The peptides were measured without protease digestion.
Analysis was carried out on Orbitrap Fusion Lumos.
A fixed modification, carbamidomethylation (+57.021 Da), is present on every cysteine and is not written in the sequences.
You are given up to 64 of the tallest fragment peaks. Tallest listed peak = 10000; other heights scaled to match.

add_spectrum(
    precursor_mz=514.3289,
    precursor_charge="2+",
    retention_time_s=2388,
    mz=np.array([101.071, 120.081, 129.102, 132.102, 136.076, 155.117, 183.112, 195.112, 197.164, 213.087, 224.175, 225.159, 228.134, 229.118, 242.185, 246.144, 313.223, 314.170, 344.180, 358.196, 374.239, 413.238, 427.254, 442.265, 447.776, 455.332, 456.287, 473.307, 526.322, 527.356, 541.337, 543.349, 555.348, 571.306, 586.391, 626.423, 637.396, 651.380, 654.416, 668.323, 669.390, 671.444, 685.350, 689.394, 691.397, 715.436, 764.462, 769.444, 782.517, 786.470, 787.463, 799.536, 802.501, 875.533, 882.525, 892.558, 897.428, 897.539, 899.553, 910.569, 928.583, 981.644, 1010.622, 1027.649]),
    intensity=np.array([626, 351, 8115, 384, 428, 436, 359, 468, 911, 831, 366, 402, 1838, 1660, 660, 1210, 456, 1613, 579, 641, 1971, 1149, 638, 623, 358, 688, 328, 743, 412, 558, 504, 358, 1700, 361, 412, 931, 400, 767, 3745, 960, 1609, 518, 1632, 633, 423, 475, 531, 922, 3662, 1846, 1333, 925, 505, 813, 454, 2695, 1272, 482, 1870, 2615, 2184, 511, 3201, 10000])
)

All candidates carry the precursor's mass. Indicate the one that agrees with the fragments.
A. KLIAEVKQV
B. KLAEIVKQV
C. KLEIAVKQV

B - KLAEIVKQV. Matching the b and y ions to the spectrum gives 10 for A, 14 for B and 10 for C.

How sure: confident
Interpreted peaks: {"101.071": "immonium Q", "224.175": "b2-H2O", "225.159": "b2-NH3", "228.134": "y2-H2O", "229.118": "y2-NH3", "242.185": "b2", "246.144": "y2", "313.223": "b3", "314.170": "int LAE", "374.239": "y3", "413.238": "int AEIV", "427.254": "int LAEI", "442.265": "b4", "473.307": "y4", "527.356": "a5", "555.348": "b5", "586.391": "y5", "626.423": "a6", "637.396": "b6-NH3", "654.416": "b6", "715.436": "y6", "769.444": "y7-NH3", "782.517": "b7", "786.470": "y7", "882.525": "y8-NH3", "892.558": "b8-H2O", "899.553": "y8", "910.569": "b8", "1027.649": "precursor"}